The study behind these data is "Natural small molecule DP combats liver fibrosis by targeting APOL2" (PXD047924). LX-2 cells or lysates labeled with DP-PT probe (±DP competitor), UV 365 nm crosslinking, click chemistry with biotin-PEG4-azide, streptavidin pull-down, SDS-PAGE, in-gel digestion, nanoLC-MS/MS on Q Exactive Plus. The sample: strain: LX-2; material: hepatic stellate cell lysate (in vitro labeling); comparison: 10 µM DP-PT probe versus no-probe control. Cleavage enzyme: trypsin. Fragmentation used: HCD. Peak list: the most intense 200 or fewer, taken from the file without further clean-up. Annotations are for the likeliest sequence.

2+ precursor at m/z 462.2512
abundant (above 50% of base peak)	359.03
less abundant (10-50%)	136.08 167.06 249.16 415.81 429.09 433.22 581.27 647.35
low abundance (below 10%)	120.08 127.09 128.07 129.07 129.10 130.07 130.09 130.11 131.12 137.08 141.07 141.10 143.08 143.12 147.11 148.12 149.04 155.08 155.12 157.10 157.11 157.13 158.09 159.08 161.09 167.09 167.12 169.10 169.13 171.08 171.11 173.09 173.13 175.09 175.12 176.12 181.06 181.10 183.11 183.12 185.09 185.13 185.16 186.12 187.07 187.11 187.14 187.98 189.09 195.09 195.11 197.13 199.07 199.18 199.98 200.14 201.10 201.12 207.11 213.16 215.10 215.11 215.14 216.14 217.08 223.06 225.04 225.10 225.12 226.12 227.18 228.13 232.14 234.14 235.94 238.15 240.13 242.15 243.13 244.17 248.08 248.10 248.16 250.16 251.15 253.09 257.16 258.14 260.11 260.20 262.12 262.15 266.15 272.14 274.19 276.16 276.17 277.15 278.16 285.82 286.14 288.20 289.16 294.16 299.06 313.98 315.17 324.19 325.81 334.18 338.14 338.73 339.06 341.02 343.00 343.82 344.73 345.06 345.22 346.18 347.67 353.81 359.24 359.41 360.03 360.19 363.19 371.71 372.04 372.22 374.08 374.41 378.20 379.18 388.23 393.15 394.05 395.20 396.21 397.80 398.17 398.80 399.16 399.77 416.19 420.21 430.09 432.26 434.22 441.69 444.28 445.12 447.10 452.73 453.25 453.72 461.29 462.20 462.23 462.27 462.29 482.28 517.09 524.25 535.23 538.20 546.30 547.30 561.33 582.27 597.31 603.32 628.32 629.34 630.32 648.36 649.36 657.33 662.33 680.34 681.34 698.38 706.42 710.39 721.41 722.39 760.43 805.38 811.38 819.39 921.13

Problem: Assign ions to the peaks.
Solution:
m/z 136.08: immonium Y
m/z 137.08: immonium Y 13C
m/z 157.11: y1-H2O
m/z 158.09: y1-NH3
m/z 175.12: y1
m/z 176.12: y1 13C
m/z 240.13: ISG-H2O internal
m/z 249.16: a2
m/z 250.16: a2 13C
m/z 258.14: ISG internal
m/z 272.14: y2-NH3
m/z 277.15: b2
m/z 278.16: b2 13C
m/z 289.16: y2
m/z 315.17: y6-H2O^2
m/z 346.18: y3
m/z 360.19: b3-H2O
m/z 371.71: y7-H2O^2
m/z 372.22: y7-H2O^2 13C
m/z 378.20: b3
m/z 416.19: y4-NH3
m/z 433.22: y4
m/z 434.22: y4 13C
m/z 453.25: precursor-H2O^2
m/z 546.30: y5
m/z 547.30: y5 13C
m/z 629.34: y6-H2O
m/z 630.32: y6-NH3
m/z 647.35: y6
m/z 760.43: y7

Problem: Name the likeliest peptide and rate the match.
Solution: YITISGNR
Match confidence: 0.99
Runners-up: none in contention

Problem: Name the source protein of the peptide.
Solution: Dystonin (DST, Q03001), residues 3982 to 3989.

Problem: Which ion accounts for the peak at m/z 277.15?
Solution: Identity of m/z 277.15: b2 - the first 2 residues (YI), charge 1+.

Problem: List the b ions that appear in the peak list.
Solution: b2 and b3.